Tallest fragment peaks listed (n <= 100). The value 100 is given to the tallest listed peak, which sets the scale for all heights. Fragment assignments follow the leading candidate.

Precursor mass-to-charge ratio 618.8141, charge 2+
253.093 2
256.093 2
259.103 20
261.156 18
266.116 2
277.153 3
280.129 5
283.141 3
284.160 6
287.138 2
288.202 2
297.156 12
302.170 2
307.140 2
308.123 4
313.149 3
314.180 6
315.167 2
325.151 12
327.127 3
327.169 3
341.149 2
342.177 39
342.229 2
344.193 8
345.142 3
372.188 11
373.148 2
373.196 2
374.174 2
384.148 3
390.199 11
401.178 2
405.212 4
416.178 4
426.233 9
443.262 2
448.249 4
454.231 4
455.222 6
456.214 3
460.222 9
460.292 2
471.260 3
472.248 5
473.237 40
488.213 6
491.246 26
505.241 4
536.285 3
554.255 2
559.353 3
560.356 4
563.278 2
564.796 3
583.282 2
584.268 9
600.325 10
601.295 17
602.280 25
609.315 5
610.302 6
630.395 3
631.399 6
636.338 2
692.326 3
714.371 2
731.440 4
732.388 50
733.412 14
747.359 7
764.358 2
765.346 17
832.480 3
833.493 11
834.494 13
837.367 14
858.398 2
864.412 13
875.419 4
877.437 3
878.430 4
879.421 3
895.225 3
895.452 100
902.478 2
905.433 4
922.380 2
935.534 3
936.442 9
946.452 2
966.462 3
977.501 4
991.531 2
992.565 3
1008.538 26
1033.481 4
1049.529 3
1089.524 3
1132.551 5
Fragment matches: y8 = 895.452, y7 = 732.388, y5-H2O = 473.237, b3 = 342.177, y9 = 1008.538, y5 = 491.246, y6-NH3 = 602.280, b5-NH3 = 601.295, b3-NH3 = 325.151, y4-H2O = 372.188, y4 = 390.199, b4-NH3 = 488.213, a3 = 314.180, precursor-NH3 2+ = 610.302, b4 = 505.241, int YIQ = 405.212, int QTGE = 416.178, y8-NH3 = 878.430, int IY = 277.153, y8-H2O = 877.437, int TGEG = 345.142, y7-H2O = 714.371, y3-H2O = 315.167, int QTG = 287.138
Interpretation: NNIYIQTGEGK (confidence 0.99)
PTMs: none
Formula: C53H85N15O19
Monoisotopic mass: 1235.6146 Da
Share of listed intensity explained: 52%
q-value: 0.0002

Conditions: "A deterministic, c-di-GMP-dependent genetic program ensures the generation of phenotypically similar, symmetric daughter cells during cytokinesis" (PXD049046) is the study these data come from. Species of origin: Myxococcus xanthus. Conditions of this sample: material: cells; treatment: biotin 100 µM and cephalexin 35 µg/ml; time: 4 h; medium: 1% CTT liquid medium; extract: streptavidin enrichment of biotinylated proteins, on-bead tryptic digest. The digest was prepared with trypsin. The instrument in this experiment was Orbitrap Exploris 480; ions were fragmented by HCD.